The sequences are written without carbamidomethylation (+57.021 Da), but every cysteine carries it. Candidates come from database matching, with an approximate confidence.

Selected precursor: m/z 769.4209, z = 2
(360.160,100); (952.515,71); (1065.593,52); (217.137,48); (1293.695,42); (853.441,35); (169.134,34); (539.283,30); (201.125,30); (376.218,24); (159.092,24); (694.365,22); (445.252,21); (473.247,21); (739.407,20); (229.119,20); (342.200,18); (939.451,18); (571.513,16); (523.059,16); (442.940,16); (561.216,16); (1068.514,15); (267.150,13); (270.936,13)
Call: LMDIIVNSLYTQK, probability 0.99
Theoretical neutral mass: 1536.8222 Da | Intensity explained: 70% | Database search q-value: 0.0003 | Observed mass: 1536.827 Da
What each peak is:
- 201.125: internal SL
- 217.137: a2
- 229.119: internal DI
- 360.160: b3
- 376.218: y3
- 445.252: a4
- 473.247: b4
- 539.283: y4
- 739.407: y6
- 853.441: y7
- 952.515: y8
- 1065.593: y9
- 1293.695: y11

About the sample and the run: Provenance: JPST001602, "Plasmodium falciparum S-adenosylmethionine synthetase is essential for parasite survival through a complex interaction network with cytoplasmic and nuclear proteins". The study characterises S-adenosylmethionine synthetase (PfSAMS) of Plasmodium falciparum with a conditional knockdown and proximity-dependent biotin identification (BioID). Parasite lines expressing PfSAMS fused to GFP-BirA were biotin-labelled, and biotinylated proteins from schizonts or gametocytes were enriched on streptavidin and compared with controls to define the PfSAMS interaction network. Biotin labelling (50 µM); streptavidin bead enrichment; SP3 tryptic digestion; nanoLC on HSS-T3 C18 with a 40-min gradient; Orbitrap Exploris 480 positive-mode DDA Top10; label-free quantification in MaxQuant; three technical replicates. Conditions of this sample: organism: Plasmodium falciparum; strain: NF54; extract: streptavidin pull-down of biotinylated proteins; method: nanoLC-MS/MS Orbitrap Exploris 480 DDA positive mode. Protease for the digest: trypsin. Fragmentation mode: HCD.